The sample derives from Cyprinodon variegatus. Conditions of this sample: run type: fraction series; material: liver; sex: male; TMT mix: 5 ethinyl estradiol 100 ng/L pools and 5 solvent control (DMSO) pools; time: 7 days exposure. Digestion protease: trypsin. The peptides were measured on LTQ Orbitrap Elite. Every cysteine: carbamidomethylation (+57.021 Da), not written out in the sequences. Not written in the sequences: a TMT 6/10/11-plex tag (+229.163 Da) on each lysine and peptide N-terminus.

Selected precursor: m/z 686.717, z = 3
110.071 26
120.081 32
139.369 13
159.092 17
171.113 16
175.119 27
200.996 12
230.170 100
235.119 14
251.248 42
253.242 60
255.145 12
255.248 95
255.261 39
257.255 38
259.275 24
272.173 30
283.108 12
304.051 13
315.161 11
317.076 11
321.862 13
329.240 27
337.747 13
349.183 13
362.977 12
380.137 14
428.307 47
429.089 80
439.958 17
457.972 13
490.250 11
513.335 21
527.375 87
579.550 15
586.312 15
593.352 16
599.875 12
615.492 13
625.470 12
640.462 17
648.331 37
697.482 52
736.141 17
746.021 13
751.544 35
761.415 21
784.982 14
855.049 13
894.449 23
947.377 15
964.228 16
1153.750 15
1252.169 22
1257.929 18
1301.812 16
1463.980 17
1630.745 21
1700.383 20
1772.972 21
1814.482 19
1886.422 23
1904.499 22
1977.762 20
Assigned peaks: y1 (175.12), whole tag (230.17), b1 (329.24), y3 (349.18), b2 (428.31), b3 (527.38), b4 (640.46), y6 (648.33), b5 (697.48), y7 (761.42)
Top candidate: VVVIGIGNSGGDIAVESSR (prob. 0.99)
Calculated monoisotopic mass: 2057.1320 Da
Backbone bonds with an ion: 9 of 18
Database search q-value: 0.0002
Neutral mass: 2057.129 Da